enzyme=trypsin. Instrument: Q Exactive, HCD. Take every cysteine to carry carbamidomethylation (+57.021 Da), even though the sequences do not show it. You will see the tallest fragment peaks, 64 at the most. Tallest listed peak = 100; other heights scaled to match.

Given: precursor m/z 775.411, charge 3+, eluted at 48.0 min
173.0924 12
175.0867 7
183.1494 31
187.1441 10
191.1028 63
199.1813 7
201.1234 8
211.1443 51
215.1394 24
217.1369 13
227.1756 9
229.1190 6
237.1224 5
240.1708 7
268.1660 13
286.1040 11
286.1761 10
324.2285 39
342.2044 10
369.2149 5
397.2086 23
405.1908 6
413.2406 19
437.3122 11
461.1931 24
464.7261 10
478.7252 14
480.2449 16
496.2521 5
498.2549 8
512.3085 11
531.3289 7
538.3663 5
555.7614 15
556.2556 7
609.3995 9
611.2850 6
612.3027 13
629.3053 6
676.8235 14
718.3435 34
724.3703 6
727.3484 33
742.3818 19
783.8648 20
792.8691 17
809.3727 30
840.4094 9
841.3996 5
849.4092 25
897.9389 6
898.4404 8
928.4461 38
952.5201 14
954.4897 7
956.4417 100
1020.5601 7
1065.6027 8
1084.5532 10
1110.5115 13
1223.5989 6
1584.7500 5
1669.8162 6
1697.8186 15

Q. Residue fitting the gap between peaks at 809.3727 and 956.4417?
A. gap=147.0690; residue=phenylalanine (F); residue mass=147.0684

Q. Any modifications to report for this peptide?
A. No modifications to list.

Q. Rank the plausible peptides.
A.
1. CGSRPPPGFPGLETMLPLLLTA	99%

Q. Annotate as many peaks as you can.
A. 173.09 (y2-H2O+), 183.15 (internal LP-CO), 187.14 (internal LT-CO), 191.10 (y2+), 199.18 (internal LL-CO), 211.14 (internal LP), 215.14 (internal LT), 227.18 (internal LL), 268.17 (internal PGL), 286.18 (y3-H2O+), 324.23 (internal LPL), 397.21 (internal PGLE), 405.19 (b8++), 437.31 (internal LPLL), 461.19 (b4+), 478.73 (b9++), 496.25 (internal PPPGF), 498.25 (internal PGLET), 555.76 (b11++), 609.40 (y6-H2O+), 612.30 (b12++), 676.82 (b13++), 718.34 (b14-H2O++), 727.35 (b14++), 783.86 (b15-H2O++), 792.87 (b15++), 809.37 (b8+), 840.41 (b16-H2O++), 849.41 (b16++), 897.94 (b17++), 898.44 (b17++ iso1), 928.45 (a9+), 956.44 (b9+), 1110.51 (b11+), 1223.60 (b12+), 1669.82 (a16+), 1697.82 (b16+)

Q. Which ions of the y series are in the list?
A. y2.

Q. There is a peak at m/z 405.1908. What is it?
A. The peak at m/z 405.1908 is b8++: the first 8 residues (CGSRPPPG), charge 2+.

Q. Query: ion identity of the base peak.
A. The signal at m/z 956.4417 corresponds to b9+, namely the first 9 residues (CGSRPPPGF), charge 1+.

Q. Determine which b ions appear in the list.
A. b4, b8, b9, b11, b12, b13, b14, b15, b16 and b17.